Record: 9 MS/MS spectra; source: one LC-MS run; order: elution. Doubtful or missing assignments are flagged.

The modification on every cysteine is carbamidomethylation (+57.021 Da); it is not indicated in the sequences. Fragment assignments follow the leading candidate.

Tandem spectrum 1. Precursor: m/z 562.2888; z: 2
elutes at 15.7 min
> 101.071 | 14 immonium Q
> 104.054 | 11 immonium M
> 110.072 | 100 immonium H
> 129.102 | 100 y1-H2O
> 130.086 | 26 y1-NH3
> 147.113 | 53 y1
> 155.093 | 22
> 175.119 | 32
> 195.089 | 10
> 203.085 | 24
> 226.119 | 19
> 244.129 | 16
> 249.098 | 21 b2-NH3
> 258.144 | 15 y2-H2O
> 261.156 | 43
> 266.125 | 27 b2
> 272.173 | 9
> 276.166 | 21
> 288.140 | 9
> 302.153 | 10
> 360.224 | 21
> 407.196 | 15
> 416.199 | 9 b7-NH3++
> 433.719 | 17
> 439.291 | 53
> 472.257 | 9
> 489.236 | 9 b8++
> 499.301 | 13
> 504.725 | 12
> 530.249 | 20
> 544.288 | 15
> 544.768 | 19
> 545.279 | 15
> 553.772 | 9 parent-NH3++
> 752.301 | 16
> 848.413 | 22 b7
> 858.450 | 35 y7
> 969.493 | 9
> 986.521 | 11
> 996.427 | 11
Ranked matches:
1) HQKIHM(ox)GEK	0.70
2) anything else	0.30
Neutral mass: 1122.563 Da

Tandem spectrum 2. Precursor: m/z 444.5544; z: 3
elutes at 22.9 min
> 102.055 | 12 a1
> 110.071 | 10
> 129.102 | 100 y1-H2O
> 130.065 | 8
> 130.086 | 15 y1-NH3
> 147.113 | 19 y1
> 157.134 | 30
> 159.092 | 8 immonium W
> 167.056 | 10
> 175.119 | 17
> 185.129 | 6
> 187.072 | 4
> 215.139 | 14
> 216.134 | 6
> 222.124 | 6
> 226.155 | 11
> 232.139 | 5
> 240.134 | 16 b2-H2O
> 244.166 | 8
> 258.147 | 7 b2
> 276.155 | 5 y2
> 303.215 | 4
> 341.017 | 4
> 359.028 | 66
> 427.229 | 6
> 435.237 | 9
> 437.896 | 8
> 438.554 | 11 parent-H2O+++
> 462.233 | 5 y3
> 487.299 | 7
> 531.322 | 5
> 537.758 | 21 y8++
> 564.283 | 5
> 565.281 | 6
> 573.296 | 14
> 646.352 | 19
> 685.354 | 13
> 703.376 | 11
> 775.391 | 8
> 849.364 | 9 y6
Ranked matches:
1) EKPKEEEWEK	0.99
Chemical formula: C59H90N14O21; Matched intensity: 42%; Bonds covered: 5 of 9; Neutral mass: 1330.641 Da

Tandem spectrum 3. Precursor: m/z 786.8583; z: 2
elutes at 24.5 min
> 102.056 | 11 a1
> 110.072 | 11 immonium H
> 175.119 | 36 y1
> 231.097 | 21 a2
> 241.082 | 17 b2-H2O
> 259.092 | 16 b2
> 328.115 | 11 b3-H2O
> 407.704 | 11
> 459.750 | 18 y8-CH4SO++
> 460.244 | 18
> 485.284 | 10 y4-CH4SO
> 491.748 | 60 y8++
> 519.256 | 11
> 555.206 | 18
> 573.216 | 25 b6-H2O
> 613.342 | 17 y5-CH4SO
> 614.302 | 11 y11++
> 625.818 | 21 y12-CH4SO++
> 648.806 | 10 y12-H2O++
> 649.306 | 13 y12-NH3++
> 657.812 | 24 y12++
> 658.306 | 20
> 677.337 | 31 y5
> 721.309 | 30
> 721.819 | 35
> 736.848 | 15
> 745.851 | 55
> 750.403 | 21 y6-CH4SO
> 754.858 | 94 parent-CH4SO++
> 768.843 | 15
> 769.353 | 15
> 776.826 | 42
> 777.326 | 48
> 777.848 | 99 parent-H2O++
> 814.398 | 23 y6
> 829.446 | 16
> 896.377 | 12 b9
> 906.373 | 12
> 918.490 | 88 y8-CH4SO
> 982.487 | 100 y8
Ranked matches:
1) EESSGTPAHQM(ox)NLR	0.90
Chemical formula: C62H101N21O25S; Matched intensity: 69%; Bonds covered: 6 of 13; Neutral mass: 1571.702 Da

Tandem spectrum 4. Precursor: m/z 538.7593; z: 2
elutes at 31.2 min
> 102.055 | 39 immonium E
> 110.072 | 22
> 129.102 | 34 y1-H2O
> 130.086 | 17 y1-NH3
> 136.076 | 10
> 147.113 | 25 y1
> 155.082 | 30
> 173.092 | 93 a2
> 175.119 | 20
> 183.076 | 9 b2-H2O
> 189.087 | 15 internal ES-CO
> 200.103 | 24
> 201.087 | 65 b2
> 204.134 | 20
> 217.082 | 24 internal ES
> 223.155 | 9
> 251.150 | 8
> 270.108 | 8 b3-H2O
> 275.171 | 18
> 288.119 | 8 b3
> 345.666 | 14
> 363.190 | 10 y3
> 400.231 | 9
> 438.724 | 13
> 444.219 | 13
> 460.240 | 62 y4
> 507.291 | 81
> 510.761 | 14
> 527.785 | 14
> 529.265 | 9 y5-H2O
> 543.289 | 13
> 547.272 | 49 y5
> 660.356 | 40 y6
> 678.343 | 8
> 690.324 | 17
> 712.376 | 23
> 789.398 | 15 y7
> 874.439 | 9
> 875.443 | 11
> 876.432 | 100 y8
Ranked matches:
1) AESELSPSEK	0.99
Chemical formula: C44H73N11O20; Matched intensity: 61%; Bonds covered: 7 of 9; Neutral mass: 1075.504 Da

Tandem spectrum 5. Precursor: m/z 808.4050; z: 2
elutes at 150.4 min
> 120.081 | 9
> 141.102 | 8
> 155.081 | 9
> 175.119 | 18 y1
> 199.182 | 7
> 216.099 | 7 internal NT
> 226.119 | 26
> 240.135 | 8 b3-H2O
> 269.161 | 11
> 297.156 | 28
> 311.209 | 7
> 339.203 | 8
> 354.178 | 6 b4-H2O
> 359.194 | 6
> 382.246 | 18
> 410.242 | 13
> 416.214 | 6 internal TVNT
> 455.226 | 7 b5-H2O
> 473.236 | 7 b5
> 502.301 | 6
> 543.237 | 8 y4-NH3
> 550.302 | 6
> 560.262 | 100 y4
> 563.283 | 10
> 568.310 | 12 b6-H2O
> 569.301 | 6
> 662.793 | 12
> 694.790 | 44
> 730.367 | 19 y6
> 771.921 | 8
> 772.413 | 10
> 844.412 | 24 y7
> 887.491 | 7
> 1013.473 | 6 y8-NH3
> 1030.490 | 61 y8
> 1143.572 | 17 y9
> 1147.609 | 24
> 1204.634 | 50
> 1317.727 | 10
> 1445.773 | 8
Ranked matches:
1) GTVNTIWNGIPCQR	0.90
Chemical formula: C69H110N22O21S; Matched intensity: 46%; Bonds covered: 6 of 13; Neutral mass: 1614.795 Da

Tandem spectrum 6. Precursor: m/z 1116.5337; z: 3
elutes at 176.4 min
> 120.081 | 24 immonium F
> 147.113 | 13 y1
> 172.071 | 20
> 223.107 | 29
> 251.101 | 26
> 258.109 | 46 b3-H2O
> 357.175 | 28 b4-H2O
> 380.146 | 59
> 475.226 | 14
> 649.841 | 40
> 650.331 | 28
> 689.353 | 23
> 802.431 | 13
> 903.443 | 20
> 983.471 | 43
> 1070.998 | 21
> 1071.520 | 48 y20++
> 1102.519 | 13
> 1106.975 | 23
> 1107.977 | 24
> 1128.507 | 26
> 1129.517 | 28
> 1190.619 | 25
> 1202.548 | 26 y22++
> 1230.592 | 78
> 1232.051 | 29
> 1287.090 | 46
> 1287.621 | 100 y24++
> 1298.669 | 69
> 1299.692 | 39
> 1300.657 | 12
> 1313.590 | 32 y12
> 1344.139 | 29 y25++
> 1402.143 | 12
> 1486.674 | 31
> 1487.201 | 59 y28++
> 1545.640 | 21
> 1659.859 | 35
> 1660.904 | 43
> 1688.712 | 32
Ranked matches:
1) TSSVGNDILGFDSEGN(deam)VVNKPDSHGGSLEWTK	0.25
2) TSSVGNDILGFDSEGNVVN(deam)KPDSHGGSLEWTK	0.25
3) anything else	0.50
Neutral mass: 3346.579 Da

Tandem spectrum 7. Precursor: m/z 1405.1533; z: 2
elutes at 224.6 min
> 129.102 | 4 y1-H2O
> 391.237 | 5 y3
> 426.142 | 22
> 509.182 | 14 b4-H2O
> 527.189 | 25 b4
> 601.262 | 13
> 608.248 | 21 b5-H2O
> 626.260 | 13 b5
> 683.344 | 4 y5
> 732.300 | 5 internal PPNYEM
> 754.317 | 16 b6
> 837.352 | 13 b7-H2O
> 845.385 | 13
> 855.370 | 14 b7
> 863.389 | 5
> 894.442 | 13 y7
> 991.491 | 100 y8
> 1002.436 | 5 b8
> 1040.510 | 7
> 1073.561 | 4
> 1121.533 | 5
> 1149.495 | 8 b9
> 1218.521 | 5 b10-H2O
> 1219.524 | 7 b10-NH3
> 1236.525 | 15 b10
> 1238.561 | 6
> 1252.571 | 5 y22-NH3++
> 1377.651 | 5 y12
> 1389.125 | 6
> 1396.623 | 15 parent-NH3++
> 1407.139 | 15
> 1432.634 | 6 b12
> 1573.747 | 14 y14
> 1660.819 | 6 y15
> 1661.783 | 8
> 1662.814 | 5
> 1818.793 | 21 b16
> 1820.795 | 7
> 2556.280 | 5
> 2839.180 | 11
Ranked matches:
1) (carb)-MNHTVQTFFSPVNSGQPPNYEMLK	0.90
Chemical formula: C124H185N33O38S2; Matched intensity: 73%; Bonds covered: 12 of 23; Neutral mass: 2808.292 Da

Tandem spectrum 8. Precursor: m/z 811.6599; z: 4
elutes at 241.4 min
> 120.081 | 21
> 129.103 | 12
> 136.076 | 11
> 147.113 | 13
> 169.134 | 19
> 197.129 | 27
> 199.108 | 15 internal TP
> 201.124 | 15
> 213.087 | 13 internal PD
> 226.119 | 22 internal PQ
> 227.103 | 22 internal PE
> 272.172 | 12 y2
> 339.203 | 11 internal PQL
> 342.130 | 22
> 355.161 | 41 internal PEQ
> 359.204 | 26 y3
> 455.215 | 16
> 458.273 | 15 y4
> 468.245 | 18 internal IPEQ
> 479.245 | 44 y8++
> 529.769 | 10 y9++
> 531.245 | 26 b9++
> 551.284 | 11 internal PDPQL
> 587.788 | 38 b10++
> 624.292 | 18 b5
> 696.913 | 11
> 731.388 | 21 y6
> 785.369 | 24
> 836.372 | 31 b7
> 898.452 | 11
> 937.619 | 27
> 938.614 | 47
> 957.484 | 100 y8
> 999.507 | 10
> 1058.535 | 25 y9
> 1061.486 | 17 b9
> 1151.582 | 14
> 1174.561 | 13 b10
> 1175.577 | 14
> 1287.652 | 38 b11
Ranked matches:
1) MQHLNPDPQLIPEQITTDITPECLVSPR as its M+1 isotope	0.85
2) anything else	0.15
Chemical formula: C140H228N38O46S2; Matched intensity: 65%; Bonds covered: 11 of 27; Neutral mass: 3242.610 Da (M+1 peak)

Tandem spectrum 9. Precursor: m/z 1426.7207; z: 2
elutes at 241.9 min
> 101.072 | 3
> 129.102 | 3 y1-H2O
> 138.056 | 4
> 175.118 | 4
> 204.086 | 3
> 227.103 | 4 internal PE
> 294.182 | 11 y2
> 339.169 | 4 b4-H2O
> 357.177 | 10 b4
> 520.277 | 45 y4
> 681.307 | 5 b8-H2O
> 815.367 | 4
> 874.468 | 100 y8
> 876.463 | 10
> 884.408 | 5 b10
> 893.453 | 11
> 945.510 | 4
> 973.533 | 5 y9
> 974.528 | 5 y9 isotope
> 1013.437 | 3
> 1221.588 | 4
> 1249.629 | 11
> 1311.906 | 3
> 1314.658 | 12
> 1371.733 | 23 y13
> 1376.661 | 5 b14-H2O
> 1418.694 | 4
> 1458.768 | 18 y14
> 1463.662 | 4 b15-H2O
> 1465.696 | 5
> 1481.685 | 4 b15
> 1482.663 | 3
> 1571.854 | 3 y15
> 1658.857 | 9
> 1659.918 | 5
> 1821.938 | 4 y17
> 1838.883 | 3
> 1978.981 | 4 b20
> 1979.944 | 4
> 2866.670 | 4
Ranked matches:
1) TPASPSSANAFYSLSPSTLVPSGLPEFK	0.90
Chemical formula: C130H198N30O42; Matched intensity: 70%; Bonds covered: 10 of 27; Neutral mass: 2851.427 Da

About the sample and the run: The sample originates from Homo sapiens. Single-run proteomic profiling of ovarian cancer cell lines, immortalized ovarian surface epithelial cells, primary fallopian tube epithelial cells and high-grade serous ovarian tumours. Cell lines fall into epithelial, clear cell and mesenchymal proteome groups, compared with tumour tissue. The sample: material: cell line; strain: A2780. Digestion protease: trypsin. How were the ions fragmented? By HCD.